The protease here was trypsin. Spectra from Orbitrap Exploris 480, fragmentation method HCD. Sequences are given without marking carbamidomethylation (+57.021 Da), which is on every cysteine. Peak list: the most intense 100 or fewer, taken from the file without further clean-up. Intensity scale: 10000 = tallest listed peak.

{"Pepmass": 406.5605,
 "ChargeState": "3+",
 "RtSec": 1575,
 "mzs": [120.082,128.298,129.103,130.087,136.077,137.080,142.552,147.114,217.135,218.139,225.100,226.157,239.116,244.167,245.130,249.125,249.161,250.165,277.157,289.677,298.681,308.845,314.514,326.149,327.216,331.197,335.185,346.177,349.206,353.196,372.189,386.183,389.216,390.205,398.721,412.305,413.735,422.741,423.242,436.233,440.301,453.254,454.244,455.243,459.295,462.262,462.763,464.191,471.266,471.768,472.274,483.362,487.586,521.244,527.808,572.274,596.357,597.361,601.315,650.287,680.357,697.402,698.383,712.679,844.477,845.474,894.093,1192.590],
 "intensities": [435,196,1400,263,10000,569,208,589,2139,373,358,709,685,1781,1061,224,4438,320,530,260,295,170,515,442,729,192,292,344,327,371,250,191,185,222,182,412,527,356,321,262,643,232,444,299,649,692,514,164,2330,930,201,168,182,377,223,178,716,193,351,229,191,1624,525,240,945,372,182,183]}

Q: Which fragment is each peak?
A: 147.114 = y1 | 244.167 = y2 | 459.295 = y4 | 596.357 = y5 | 298.681 = y5++ | 697.402 = y6 | 349.206 = y6++ | 844.477 = y7 | 422.741 = y7++ | 471.266 = y8++ | 314.514 = y8+++ | 527.808 = y9++ | 277.157 = b2 | 129.103 = y1-H2O | 130.087 = y1-NH3 | 226.157 = y2-H2O | 289.677 = y5-H2O++ | 413.735 = y7-H2O++ | 462.262 = y8-H2O++ | 249.161 = a2 | 217.135 = internal PF-CO | 225.100 = internal HS | 239.116 = internal TH | 245.130 = internal PF | 249.125 = internal FT | 326.149 = internal THS | 335.185 = internal HSK-H2O | 346.177 = internal PFT | 353.196 = internal HSK | 386.183 = internal FTH | 454.244 = internal THSK | 120.082 = imm(F) | 136.077 = imm(Y) | 137.080 = imm(Y) 13C | 218.139 = internal PF-CO 13C | 250.165 = a2 13C | 423.242 = y7++ 13C | 462.763 = y8-H2O++ 13C | 471.768 = y8++ 13C | 472.274 = y8++ 13C2 | 597.361 = y5 13C | 845.474 = y7 13C

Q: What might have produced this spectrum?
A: YLPFTHSKPK (99%)